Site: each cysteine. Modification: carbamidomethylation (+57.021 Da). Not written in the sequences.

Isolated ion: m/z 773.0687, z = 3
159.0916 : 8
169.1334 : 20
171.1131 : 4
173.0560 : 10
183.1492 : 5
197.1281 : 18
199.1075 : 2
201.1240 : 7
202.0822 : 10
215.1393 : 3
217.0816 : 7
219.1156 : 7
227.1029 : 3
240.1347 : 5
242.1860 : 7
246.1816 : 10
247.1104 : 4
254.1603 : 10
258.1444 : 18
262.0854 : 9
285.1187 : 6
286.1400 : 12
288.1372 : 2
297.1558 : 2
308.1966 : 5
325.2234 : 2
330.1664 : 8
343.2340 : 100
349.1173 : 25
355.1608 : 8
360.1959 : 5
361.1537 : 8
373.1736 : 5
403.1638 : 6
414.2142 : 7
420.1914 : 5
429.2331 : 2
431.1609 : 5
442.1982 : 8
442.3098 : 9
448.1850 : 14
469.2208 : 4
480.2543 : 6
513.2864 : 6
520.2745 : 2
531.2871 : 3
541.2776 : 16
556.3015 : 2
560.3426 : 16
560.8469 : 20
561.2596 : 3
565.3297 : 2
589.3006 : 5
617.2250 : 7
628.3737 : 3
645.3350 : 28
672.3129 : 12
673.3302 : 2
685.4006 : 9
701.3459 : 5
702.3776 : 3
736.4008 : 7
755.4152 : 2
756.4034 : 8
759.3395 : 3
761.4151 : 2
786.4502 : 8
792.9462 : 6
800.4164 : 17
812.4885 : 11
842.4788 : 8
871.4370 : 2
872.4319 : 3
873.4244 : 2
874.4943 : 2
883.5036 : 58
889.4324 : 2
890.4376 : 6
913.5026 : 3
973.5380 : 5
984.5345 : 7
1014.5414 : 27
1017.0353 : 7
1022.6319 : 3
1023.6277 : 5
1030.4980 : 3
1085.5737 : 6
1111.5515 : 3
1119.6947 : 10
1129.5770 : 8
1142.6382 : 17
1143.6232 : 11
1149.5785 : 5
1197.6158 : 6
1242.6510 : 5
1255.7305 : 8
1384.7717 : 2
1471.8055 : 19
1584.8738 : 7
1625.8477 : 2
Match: DGISNM(+15.99)VISEIKMPTGWVPVK (99%)
Mods: oxidation on M6
Formula: C103H169N25O31S2
Calculated mass: 2316.1858 Da
Share of listed intensity explained: 61%
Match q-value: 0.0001
Species: Dreissena polymorpha
Observed mass: 2316.184 Da
Stretches of unproven order: D1-G2, N5-M6, V20-K21
Annotation: 246.1816 [y2], 343.2340 [y3], 442.3098 [y4], 628.3737 [y5], 685.4006 [y6], 786.4502 [y7], 883.5036 [y8], 1014.5414 [y9], 1142.6382 [y10], 1255.7305 [y11], 1384.7717 [y12], 1471.8055 [y13], 736.4008 [y13 2+], 1584.8738 [y14], 792.9462 [y14 2+], 842.4788 [y15 2+], 173.0560 [b2], 286.1400 [b3], 373.1736 [b4], 325.2234 [y3-H2O], 355.1608 [b4-H2O], 617.2250 [b6-NH3], 258.1444 [a3], 169.1334 [internal-VP-CO], 171.1131 [internal-GI], 197.1281 [internal-VP], 199.1075 [internal-PT], 201.1240 [internal-IS], 202.0822 [internal-SN], 217.0816 [internal-SE], 219.1156 [internal-M(+15.99)V-CO], 242.1860 [internal-IK], 247.1104 [internal-M(+15.99)V], 262.0854 [internal-NM(+15.99)], 330.1664 [internal-ISE], 349.1173 [internal-SNM(+15.99)], 360.1959 [internal-M(+15.99)VI], 361.1537 [internal-NM(+15.99)V], 429.2331 [internal-VISE], 448.1850 [internal-SNM(+15.99)V], 541.2776 [internal-PTGWV], 159.0916 [Imm-W]

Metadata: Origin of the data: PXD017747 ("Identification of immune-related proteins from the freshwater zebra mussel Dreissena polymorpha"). Biological source: Dreissena polymorpha. The sample was digested using trypsin. Spectra from Q Exactive HF.